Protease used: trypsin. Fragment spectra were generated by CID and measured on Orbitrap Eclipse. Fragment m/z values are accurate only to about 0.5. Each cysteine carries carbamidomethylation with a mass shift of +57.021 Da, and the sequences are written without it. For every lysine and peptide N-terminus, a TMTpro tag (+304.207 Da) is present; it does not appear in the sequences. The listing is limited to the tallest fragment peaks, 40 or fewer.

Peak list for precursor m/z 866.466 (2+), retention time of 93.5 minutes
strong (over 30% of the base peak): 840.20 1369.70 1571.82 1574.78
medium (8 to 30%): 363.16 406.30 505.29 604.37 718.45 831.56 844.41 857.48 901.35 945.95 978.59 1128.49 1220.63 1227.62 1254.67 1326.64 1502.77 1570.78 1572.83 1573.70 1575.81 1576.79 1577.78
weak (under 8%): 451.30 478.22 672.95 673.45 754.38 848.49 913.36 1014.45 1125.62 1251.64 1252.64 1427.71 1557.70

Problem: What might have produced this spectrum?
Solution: TVVNLFFEDSTR [very high]

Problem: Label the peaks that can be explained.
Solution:
m/z 1369.70: b9
m/z 831.56: b5
m/z 1326.64: y11
m/z 1128.49: y9
m/z 1227.62: y10
m/z 857.48: parent-H2O 2+
m/z 363.16: y3
m/z 978.59: b6
m/z 1254.67: b8
m/z 604.37: b3
m/z 406.30: b1
m/z 901.35: y7
m/z 505.29: b2
m/z 718.45: b4
m/z 1125.62: b7
m/z 1014.45: y8
m/z 1557.70: b11
m/z 478.22: y4
m/z 754.38: y6
m/z 451.30: y7 2+

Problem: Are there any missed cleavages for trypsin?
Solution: It has none.

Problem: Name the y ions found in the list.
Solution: y3, y4, y6, y7, y8, y9, y10 and y11.

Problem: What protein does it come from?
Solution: Aspartate carbamoyltransferase (pyrB, A0ABY3WMU9), residues 44 to 55.

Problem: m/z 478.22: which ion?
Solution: m/z 478.22: y4, the last 4 residues (DSTR), charge 1+.